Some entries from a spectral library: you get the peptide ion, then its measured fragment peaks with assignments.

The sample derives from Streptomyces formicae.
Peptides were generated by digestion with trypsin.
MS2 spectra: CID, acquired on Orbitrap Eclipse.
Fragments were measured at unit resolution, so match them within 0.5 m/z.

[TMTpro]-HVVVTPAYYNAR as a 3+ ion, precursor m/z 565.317
(854.44,999) [y7]
(420.79,710) [b5^2]
(411.74,700)
(427.70,679) [y7^2]
(544.51,614)
(370.24,546) [b4^2]
(320.71,474) [b3^2]
(478.20,314) [y8^2]
(855.42,303) [y7+i]
(955.54,283) [y8]
(840.50,255) [b5]
(530.48,239)
(1054.55,205) [y9]
(512.77,202)
(428.21,202)
(640.46,197) [b3]
(271.17,193) [b2^2]
(550.72,181)
(541.36,179) [b2]
(421.27,177)
(442.29,175) [b1]
(739.52,162) [b4]
(559.30,160) [prec-18^3]
(969.55,156)
(556.35,148)
(504.96,137) [b7^2]
(412.23,136)
(306.71,124)
(370.75,121)
(517.37,113)
(538.74,107)
(321.22,107)
(547.38,102)
(523.26,99) [y4]
(686.40,97) [y5]
(613.34,92)
(712.47,87)
(968.51,86)
(418.24,85)
(956.53,80) [y8+i]
(501.56,77)
(522.29,72)
(745.87,72)
(723.27,72)
(972.61,72)
(757.34,70) [y6]
(478.75,70)
(974.60,69)
(665.85,63)
(841.52,62) [b5+i]
(548.32,61)
(486.80,61)
(975.64,61)
(1055.48,60) [y9+i]
(586.84,59)
(518.73,57)
(497.62,54)
(973.60,54)
(406.77,53)
(553.46,50)
(539.31,50)
(398.83,49)
(407.25,49)
(971.52,48)
Estimated confidence: high